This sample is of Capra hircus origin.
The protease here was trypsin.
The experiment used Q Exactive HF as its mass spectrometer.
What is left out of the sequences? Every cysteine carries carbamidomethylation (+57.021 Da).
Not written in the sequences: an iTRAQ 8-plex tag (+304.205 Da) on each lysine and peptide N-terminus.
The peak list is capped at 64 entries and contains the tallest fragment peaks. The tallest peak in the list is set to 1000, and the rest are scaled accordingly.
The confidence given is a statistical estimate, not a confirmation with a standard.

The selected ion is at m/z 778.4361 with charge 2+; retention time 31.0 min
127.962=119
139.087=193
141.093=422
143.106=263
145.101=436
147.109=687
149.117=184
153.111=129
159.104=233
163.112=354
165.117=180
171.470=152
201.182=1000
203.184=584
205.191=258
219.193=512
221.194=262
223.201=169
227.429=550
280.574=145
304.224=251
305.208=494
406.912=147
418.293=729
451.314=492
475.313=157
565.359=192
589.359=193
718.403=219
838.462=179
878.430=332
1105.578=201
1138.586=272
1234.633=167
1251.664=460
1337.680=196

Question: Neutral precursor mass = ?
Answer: 1554.858 Da, from (m/z − 1.00728) × 2.

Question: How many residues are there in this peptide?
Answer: A total of 8 residues.

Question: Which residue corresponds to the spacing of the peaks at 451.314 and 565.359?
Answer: The difference is 114.045, which corresponds to asparagine (N), residue mass 114.043.

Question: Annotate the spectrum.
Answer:
  451.314 y1 +K
  565.359 y2 +N
  838.462 y4 +CL
  1138.586 y7 +GNE
  418.293 b1 +I
  475.313 b2 +G
  589.359 b3 +N
  718.403 b4 +E
  878.430 b5 +C
  1105.578 b7 +LN

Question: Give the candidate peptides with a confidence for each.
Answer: IGNECLNK
Estimated confidence: 0.99

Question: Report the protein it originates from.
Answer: Charged multivesicular body protein 6 (CHMP6, A0A8C2PF26), residues 106 to 113.

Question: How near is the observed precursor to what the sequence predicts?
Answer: Theoretical m/z = 778.4397, thus error = -4.7 ppm.

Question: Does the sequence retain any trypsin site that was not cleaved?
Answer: Missed cleavages: none.

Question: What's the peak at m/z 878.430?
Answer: m/z 878.430 corresponds to b5, i.e. the first 5 residues (IGNEC), charge 1+.